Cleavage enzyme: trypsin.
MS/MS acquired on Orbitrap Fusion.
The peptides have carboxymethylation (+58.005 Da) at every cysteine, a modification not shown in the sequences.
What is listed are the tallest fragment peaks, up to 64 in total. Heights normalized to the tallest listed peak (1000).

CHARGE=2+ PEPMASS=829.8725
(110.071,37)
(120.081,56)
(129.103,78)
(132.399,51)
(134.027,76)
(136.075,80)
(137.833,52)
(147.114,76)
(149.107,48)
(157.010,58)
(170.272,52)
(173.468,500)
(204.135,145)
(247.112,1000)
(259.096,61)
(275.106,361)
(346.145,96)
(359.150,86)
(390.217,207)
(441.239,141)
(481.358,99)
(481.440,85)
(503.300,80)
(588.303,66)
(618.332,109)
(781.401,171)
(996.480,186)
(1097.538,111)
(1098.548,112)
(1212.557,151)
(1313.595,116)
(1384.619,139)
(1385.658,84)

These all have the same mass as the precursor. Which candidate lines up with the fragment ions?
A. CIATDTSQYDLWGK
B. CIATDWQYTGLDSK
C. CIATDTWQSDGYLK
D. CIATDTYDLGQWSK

Answer A: CIATDTSQYDLWGK.

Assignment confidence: firm, 99%
Interpreted peaks: 147.114: y1 | 204.135: y2 | 390.217: y3 | 503.300: y4 | 618.332: y5 | 781.401: y6 | 996.480: y8 | 1097.538: y9 | 1212.557: y10 | 1313.595: y11 | 1384.619: y12 | 275.106: b2 | 346.145: b3 | 129.103: y1-18 | 134.027: a1 | 247.112: a2 | 136.075: imm(Y) | 1098.548: y9 13C